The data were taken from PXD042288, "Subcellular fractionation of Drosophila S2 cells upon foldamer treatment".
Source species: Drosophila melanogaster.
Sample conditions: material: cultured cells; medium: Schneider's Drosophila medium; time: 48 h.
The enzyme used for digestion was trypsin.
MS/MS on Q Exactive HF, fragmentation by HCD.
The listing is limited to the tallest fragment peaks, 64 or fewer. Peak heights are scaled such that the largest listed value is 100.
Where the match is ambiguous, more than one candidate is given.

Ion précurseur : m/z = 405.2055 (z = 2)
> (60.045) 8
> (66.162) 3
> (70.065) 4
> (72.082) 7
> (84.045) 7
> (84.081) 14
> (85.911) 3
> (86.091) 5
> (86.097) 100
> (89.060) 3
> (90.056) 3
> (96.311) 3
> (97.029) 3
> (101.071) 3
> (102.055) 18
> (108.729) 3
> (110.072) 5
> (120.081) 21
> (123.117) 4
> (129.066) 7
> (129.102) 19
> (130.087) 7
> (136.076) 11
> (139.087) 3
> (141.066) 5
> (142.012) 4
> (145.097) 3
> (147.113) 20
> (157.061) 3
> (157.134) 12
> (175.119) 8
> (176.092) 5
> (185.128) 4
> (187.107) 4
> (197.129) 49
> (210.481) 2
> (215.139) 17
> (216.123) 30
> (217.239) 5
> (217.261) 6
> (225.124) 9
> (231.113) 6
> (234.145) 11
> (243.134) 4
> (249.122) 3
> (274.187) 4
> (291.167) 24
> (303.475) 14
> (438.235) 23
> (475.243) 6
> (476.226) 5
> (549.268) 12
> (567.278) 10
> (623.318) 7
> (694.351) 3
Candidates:
1. EIEFGSK (confidence 99%)
Chemical formula: C36H56N8O13
Theoretical neutral mass: 808.3967 Da
Precursor error: -0.3 ppm
Order not shown by the fragments: E1-I2
Peak labels: 60.045 is imm S; 84.045 is imm E-H2O; 84.081 is imm K-NH3; 86.097 is imm L/I; 102.055 is a1+; 120.081 is imm F; 129.102 is y1-H2O+; 130.087 is y1-NH3+; 147.113 is y1+; 215.139 is a2+; 225.124 is b2-H2O+; 234.145 is y2+; 243.134 is b2+; 291.167 is y3+; 438.235 is y4+; 549.268 is y5-H2O+; 567.278 is y5+